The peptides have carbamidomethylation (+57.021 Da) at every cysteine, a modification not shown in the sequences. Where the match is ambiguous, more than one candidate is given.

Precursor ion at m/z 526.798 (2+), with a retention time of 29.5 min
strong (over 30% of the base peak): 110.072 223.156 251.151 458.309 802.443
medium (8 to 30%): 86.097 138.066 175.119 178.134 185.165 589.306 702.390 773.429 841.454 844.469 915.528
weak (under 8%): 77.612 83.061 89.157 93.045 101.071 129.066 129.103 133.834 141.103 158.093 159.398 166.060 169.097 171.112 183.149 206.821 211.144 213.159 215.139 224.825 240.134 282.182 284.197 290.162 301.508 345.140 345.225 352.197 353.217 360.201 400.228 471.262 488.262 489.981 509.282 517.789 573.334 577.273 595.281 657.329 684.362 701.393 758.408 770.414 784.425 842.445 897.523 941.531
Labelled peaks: y1 +R = 175.119 | y3 +GI = 345.225 | y4 +L = 458.309 | y5 +D = 573.334 | y6 +Q = 701.393 | y7 +T = 802.443 | y8 +L = 915.528 | b2 +HL = 251.151 | b3 +T = 352.197 | b5 +QD = 595.281 | y1-NH3 = 158.093 | y6-NH3 = 684.362 | y7-H2O = 784.425 | y8-H2O = 897.523 | b5-H2O = 577.273 | a2 = 223.156 | prec-H2O++ = 517.789 | internal LG = 171.112 | internal LT = 215.139 | internal TQD = 345.140 | imm(L/I) = 86.097 | imm(Q) = 101.071 | imm(H) = 110.072
Candidates, best first:
* HLTQDLGIR	0.99
Modified residues: none; Elemental formula: C45H77N15O14; Monoisotopic mass: 1051.5774 Da; Explained intensity: 71%; Cleavages seen: 7 of 8; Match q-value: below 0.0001; Observed mass: 1051.581 Da
Probably co-isolated: IVALEQPQR (2+), giving b2 = 213.159 | b3 = 284.197 | y3 = 400.228 | y5 = 657.329 | y6 = 770.414 | y7 = 841.454

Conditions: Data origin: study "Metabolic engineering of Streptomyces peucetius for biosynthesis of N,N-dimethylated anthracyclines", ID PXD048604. Taxon: Streptomyces peucetius subsp. caesius. The industrial Streptomyces peucetius strain G001 was engineered with aclarubicin and rhodomycin pathway genes and a dnrS deletion to produce N,N-dimethylated anthracyclines. Label-free quantitative proteomics of the engineered strain MAG304, grown in E1 medium and harvested after 2, 3 or 4 days, was used to check whether the P450 DoxA is abundant enough. Peptides were generated by digestion with trypsin. Mass spectrometer: Q Exactive HF. Fragmentation method: HCD.